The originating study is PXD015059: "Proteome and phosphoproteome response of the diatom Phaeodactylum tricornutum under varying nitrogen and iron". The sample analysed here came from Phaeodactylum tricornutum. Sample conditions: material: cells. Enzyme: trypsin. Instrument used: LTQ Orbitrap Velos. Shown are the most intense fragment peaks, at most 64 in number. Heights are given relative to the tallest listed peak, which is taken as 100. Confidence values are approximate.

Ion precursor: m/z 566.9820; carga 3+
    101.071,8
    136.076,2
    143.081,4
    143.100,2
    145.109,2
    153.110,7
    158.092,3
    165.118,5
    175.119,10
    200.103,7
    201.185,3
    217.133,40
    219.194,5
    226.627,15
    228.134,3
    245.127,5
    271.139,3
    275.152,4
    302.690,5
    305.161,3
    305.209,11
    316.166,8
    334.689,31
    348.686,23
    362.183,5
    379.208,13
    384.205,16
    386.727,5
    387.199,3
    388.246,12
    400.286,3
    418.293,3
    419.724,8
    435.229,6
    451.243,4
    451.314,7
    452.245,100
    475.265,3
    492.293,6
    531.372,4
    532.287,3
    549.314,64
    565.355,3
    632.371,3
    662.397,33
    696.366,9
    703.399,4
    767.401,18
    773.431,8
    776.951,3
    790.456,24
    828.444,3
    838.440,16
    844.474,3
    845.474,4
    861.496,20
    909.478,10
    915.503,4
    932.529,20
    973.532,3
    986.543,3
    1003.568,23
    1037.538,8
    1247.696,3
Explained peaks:
452.245: b1
549.314: y5
217.133: internal-PF-CO
662.397: y6
790.456: y7
1003.568: y10
932.529: y9
861.496: y8
767.401: b4
838.440: b5
379.208: y3
175.119: y1
909.478: b6
696.366: b3
1037.538: b7
101.071: imm Q
316.166: internal-PFA
773.431: y7-NH3
200.103: internal-AQ
492.293: y4
362.183: y3-NH3
245.127: internal-PF
915.503: y9-NH3
143.081: internal-AA
986.543: y10-NH3
228.134: internal-GLG
387.199: internal-PFAA
271.139: internal-AAQ
475.265: y4-NH3
1247.696: y12
532.287: y5-NH3
158.092: y1-NH3
632.371: b3-CH4SO
305.161: y2-NH3
844.474: y8-NH3
Top hit: (itraq8)-M(ox)PFAAAQIGLGFR - secure, 99%
PTMs: an iTRAQ 8-plex tag on the N-terminus and oxidation on M1 | Formula: C71[13C]7H123N20[15N]O19S | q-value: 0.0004 | Species: Phaeodactylum tricornutum | Precursor neutral mass: 1697.924 Da | Order not shown by the fragments: P2-F3, G11-F12